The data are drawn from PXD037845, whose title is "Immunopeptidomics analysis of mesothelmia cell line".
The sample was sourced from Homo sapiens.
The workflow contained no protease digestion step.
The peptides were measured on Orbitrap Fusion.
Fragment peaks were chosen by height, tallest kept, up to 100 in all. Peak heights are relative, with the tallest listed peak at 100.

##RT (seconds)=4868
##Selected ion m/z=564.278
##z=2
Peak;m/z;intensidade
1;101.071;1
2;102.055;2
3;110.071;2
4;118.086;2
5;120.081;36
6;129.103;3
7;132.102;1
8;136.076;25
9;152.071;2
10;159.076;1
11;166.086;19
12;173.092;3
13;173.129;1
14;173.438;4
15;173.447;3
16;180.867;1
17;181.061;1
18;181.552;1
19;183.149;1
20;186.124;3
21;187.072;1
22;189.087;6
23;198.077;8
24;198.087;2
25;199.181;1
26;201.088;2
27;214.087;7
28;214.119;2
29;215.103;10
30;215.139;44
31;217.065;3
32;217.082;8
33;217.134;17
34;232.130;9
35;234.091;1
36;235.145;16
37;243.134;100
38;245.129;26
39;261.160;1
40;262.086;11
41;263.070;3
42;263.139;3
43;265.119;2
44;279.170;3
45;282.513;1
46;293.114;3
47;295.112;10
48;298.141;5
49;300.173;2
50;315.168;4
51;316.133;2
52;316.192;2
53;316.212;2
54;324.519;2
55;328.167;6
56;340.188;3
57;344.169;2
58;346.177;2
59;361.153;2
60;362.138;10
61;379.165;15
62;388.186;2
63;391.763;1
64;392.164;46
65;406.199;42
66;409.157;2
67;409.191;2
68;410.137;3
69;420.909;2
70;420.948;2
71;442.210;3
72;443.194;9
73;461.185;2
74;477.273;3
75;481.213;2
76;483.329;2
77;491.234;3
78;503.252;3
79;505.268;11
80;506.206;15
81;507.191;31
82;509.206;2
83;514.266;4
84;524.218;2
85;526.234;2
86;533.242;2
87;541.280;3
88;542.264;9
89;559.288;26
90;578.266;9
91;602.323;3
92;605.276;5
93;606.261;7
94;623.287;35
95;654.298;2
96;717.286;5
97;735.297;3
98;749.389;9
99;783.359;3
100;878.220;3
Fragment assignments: 118.086 [y1]; 232.130 [y2]; 379.165 [y3]; 526.234 [y4]; 623.287 [y5]; 243.134 [b2]; 406.199 [b3]; 505.268 [b4]; 602.323 [b5]; 749.389 [b6]; 214.119 [y2-H2O]; 215.103 [y2-NH3]; 315.168 [y3-CH4SO]; 361.153 [y3-H2O]; 362.138 [y3-NH3]; 509.206 [y4-NH3]; 559.288 [y5-CH4SO]; 606.261 [y5-NH3]; 388.186 [b3-H2O]; 215.139 [a2]; 477.273 [a4]; 217.134 [int PF-CO]; 234.091 [int M[Oxidation]N-CO]; 235.145 [int YV-CO]; 245.129 [int PF]; 262.086 [int M[Oxidation]N]; 263.139 [int YV]; 265.119 [int EY-CO]; 293.114 [int EY]; 295.112 [int FM[Oxidation]]; 392.164 [int PFM[Oxidation]]; 409.157 [int FM[Oxidation]N]; 491.234 [int VPFM[Oxidation]]; 506.206 [int PFM[Oxidation]N]; 102.055 [imm. E]; 120.081 [imm. F]; 136.076 [imm. Y]
Peptide: IEYVPFM[Oxidation]NV
Certainty: firm, 99%
Monoisotopic mass: 1126.5369 Da
Share of listed intensity explained: 70%
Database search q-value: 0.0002
Protein match: Calpain-7 (CAPN7, Q9Y6W3)
Protein positions: 221-229
Precursor neutral mass: 1126.541 Da
Order not fixed by the main ion series: I1-E2